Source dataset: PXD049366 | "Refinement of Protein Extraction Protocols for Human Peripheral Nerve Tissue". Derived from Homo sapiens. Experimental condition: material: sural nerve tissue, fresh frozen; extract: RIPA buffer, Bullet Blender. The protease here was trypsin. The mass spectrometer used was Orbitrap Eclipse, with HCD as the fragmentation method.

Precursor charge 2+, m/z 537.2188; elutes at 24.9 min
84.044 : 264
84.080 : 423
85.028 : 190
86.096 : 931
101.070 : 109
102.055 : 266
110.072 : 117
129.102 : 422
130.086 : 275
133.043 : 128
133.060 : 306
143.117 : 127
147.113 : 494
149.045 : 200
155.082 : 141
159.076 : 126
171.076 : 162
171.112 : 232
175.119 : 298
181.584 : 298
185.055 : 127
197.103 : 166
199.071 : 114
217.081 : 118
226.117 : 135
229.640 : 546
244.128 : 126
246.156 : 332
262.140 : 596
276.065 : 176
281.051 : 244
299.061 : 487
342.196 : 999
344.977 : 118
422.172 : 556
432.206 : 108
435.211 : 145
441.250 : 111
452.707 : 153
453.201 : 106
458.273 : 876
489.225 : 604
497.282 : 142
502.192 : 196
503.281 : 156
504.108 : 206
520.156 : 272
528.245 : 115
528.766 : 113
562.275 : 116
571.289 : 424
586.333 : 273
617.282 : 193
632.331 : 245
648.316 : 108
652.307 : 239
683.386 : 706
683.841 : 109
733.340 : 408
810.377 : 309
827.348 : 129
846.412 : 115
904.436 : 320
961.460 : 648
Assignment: [Gln->pyro-Glu]-QESEQGPC[Carbamidomethyl]R 90%
Theoretical neutral mass: 1072.4244 Da
Error: -1.2 ppm
Share of listed intensity explained: 11%
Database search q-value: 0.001
From protein: Insulin-like growth factor-binding protein 5 (IGFBP5, P24593)
Residues: 185-193
Measured neutral mass: 1072.423 Da
Peak labels: 175.119 -> y1 +R, 432.206 -> y3 +PC[Carbamidomethyl], 489.225 -> y4 +G, 617.282 -> y5 +Q, 84.044 -> a1, 101.070 -> immonium Q, 102.055 -> immonium E, 133.043 -> immonium C(cam)